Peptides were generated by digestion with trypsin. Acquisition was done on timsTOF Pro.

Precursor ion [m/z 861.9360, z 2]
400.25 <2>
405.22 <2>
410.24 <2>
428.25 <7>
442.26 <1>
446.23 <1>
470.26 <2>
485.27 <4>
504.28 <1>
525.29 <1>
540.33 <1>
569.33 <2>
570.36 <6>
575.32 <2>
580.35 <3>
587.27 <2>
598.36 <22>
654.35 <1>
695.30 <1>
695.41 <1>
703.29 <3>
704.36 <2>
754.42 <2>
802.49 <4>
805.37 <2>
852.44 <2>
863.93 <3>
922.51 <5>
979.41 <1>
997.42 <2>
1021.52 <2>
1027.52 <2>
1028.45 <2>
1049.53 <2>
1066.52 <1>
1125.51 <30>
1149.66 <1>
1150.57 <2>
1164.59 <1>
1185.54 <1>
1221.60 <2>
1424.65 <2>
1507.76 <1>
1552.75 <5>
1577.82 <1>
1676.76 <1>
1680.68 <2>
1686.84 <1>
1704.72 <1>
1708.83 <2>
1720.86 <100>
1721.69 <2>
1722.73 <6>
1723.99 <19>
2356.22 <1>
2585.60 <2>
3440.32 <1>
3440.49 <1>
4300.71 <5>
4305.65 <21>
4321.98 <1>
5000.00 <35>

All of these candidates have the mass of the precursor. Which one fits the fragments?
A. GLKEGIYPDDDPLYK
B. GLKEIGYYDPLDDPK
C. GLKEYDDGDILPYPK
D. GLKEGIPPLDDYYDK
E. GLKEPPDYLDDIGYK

The answer is GLKEGIPPLDDYYDK, option D. Matched b and y fragment ions: 6 for A, 5 for B, 4 for C, 9 for D and 4 for E.

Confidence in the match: confident, 99%
Fragment ions:
a4 400.25
b4-H2O 410.24
b4 428.25
b5 485.27
a6 570.36
b6-H2O 580.35
b6 598.36
b7 695.41
y5 703.29
y8 1028.45
y9 1125.51
y12 1424.65
y13 1552.75